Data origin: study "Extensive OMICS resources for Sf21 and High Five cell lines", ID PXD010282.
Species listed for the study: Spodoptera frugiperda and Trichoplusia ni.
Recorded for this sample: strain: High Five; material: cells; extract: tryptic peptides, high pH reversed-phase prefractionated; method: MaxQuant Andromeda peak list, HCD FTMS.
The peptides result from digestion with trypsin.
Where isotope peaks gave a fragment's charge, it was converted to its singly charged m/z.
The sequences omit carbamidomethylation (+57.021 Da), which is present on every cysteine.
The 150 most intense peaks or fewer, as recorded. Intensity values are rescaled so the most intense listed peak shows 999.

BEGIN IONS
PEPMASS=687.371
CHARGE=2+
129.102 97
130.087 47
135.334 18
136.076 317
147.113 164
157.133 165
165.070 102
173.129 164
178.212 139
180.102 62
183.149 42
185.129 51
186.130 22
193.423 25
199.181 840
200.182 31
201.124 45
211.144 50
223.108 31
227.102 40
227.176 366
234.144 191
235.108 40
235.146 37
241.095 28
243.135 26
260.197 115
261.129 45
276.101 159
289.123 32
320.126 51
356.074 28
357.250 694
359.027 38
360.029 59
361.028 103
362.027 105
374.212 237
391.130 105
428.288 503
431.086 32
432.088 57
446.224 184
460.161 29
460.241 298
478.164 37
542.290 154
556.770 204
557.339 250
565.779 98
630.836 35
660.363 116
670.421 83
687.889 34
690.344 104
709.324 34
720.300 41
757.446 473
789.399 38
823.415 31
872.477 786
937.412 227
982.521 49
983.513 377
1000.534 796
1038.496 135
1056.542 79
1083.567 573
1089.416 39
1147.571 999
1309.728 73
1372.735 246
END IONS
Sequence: LIM(ox)QDSIEAPLK
Conf.: 99%
Also possible: none close
Molecular formula: C60H104N14O20S
Matched intensity: 66%
Bonds covered: 10 of 11
Protein: Uncharacterized protein LOC113495375 (LOC113495375, A0A7E5VNW9)
Taxon: Trichoplusia ni
Observed mass: 1372.727 Da
Explained peaks: 1147.571 (y10) | 199.181 (a2) | 1000.534 (y9) | 872.477 (y8) | 357.250 (y3) | 1083.567 (y10-CH4SO) | 428.288 (y4) | 757.446 (y7) | 983.513 (y9-NH3) | 227.176 (b2) | 374.212 (b3) | 173.129 (internal SI-CO) | 147.113 (y1) | 276.101 (internal M(ox)Q) | 260.197 (y2) | 391.130 (internal M(ox)QD) | 565.779 (y10-NH3²⁺) | 129.102 (y1-H2O) | 670.421 (y6) | 211.144 (internal PL) | 982.521 (y9-H2O) | 130.087 (y1-NH3) | 201.124 (internal SI) | 261.129 (internal IM(ox)) | 183.149 (internal PL-CO) | 478.164 (internal M(ox)QDS) | 630.836 (y11²⁺) | 200.182 (a2 M+1) | 243.135 (internal IE)